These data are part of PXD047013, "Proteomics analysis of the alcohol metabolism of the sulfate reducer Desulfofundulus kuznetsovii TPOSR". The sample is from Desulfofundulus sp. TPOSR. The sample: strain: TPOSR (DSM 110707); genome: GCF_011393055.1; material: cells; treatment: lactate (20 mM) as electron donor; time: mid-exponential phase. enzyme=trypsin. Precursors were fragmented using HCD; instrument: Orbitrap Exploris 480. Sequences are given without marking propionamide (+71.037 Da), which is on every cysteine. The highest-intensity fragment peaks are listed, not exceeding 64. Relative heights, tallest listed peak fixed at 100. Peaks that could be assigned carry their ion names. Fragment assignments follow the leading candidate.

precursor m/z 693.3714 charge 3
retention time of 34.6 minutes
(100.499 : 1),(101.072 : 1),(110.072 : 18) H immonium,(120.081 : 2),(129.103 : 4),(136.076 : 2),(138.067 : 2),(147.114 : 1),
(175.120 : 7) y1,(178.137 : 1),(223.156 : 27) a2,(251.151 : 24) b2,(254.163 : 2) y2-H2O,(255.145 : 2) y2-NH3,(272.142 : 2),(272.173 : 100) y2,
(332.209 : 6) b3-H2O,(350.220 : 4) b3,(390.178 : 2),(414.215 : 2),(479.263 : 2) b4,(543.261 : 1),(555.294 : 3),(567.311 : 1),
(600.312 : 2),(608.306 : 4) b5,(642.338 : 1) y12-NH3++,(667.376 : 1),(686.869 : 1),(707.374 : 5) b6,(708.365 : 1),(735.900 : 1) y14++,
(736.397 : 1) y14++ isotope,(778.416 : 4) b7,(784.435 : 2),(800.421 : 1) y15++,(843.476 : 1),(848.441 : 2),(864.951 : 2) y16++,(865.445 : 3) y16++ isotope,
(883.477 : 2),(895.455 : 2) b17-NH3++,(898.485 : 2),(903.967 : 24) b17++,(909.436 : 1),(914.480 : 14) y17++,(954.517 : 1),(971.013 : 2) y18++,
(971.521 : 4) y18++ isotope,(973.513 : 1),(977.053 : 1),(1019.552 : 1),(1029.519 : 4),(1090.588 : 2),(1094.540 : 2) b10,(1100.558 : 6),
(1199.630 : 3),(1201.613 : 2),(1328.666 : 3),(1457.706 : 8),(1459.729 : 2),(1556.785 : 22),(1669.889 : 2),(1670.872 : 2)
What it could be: {"HIVEEVAMNAISAAVRDPR": "99%"}
Molecular formula: C88H148N28O28S
Calculated monoisotopic mass: 2077.0739 Da
Share of listed intensity explained: 72%
Bond coverage: 10 of 18
Protein: Uncharacterized protein, PH0010 family/AmmeMemoRadiSam system protein A/AmmeMemoRadiSam system protein B (SAMN02745219_01822, A0A1M6GT29)
Observed mass: 2077.092 Da
Stretches of unproven order: M8-A10, I11-D17